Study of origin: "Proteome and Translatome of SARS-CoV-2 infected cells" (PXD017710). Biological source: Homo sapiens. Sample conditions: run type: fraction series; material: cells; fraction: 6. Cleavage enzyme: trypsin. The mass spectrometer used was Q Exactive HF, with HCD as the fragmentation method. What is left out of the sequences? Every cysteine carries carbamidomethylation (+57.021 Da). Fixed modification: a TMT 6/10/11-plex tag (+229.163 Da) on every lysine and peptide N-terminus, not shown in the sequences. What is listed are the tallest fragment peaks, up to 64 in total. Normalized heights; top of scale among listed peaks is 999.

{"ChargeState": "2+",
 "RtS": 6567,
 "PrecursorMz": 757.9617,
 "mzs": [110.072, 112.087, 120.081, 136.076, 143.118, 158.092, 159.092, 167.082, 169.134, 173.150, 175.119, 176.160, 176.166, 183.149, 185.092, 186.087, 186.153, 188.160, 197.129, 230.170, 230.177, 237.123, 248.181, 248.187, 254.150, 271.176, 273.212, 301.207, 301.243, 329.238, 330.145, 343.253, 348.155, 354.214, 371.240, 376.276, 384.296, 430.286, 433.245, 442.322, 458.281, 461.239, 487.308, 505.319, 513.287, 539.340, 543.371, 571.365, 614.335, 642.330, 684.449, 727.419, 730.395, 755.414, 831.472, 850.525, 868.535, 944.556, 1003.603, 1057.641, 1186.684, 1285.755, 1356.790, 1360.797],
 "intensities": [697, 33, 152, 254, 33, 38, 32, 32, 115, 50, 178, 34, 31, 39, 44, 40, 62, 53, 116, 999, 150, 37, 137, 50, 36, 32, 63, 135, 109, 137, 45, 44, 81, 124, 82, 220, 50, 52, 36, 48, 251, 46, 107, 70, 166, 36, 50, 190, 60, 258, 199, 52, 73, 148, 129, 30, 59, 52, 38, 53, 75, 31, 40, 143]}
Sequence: VEILPSYIPVR
Match confidence: 0.99
Modifications: only the fixed ones
Chemical formula: C69[13C]4H120N15[15N]O18
Mass error: +1.1 ppm
Matched intensity: 46%
Cleavages seen: 7 of 10
Protein match: Gamma-tubulin complex component 4 (TUBGCP4, Q9UGJ1)
Residues the ladder does not order: P5-S6, Y7-I8, P9-V10
Peak assignments: 175.119 -> y1, 371.240 -> y3, 831.472 -> y7, 944.556 -> y8, 1057.641 -> y9, 1186.684 -> y10, 329.238 -> b1, 458.281 -> b2, 571.365 -> b3, 684.449 -> b4, 868.535 -> b6, 158.092 -> y1-NH3, 354.214 -> y3-NH3, 850.525 -> b6-H2O, 301.243 -> a1, 430.286 -> a2, 543.371 -> a3, 330.145 -> int(PSY-H2O), 348.155 -> int(PSY), 461.239 -> int(LPSY), 112.087 -> imm. R-NH3, 136.076 -> imm. Y, 230.170 -> cleaved tag